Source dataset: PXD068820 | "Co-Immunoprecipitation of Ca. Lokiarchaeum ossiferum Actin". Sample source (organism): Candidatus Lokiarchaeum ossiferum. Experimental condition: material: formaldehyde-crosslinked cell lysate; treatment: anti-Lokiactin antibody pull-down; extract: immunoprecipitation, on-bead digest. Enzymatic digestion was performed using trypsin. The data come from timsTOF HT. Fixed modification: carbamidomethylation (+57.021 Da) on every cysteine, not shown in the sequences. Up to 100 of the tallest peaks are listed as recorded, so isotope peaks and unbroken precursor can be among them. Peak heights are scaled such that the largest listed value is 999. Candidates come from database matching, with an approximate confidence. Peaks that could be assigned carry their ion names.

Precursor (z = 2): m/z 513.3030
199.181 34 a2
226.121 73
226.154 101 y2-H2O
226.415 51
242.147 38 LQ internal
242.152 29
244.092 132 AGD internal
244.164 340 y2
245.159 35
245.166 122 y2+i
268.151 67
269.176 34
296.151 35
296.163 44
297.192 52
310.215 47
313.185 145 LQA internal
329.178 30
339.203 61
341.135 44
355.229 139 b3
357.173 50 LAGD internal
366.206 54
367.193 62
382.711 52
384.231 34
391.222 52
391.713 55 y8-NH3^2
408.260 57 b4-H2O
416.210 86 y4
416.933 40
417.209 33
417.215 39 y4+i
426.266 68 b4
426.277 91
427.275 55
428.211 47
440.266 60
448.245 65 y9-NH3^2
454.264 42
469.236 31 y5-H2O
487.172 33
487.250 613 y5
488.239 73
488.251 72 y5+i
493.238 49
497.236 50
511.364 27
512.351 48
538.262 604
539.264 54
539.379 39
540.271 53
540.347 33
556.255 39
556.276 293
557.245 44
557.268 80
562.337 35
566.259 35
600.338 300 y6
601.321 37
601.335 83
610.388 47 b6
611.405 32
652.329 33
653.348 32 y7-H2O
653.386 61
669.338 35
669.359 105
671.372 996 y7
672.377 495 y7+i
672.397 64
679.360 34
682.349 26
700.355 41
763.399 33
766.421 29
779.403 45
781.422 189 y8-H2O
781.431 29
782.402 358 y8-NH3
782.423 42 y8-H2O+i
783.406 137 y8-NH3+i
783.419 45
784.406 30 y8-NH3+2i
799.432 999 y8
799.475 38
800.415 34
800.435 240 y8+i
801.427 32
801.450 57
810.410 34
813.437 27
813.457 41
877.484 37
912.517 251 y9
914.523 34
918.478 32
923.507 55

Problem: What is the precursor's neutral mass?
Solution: In daltons, 1024.591, from (m/z − 1.00728) × 2.

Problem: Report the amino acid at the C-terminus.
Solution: K = lysine.

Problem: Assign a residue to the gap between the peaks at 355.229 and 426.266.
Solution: The gap amounts to 71.037; the matching residue is alanine (A) at residue mass 71.037.

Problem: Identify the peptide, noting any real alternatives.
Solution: LLQALAGDPK (confidence 99%)

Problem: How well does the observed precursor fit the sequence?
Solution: Referenced to the computed m/z of 513.3031, the error is -0.2 ppm.